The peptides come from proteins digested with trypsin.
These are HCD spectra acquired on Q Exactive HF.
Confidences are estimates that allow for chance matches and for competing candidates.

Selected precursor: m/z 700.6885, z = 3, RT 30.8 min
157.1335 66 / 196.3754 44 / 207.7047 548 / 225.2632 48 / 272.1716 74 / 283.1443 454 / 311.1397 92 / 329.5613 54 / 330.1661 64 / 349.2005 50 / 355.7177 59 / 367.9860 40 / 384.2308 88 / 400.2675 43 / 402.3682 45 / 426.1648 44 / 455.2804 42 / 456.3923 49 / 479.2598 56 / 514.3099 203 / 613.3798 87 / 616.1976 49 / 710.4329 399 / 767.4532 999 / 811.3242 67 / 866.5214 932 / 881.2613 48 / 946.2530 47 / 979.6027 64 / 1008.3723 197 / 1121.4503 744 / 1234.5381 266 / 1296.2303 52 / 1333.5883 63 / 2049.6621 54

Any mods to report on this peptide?
Negative.

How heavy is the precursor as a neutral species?
2099.044 Da, obtained as 3 × (m/z − 1.00728).

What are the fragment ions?
| m/z | ion |
|---|---|
| 272.1716 | y2 |
| 283.1443 | a2 |
| 311.1397 | b2 |
| 355.7177 | y6 2+ |
| 384.2308 | y7 2+ |
| 400.2675 | y3 |
| 426.1648 | b3 |
| 514.3099 | y4 |
| 613.3798 | y5 |
| 710.4329 | y6 |
| 767.4532 | y7 |
| 866.5214 | y8 |
| 979.6027 | y9 |
| 1008.3723 | b8 |
| 1121.4503 | b9 |
| 1234.5381 | b10 |
| 1333.5883 | b11 |

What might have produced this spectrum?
{"YFDEDHSNLIVGPVNKPR": "99%"}

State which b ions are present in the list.
b2, b3, b8, b9, b10 and b11.

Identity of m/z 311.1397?
The peak at m/z 311.1397 belongs to b2, i.e. the first 2 residues (YF), charge 1+.

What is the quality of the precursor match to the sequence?
The error is 0.0 ppm, given a calculated m/z of 700.6885.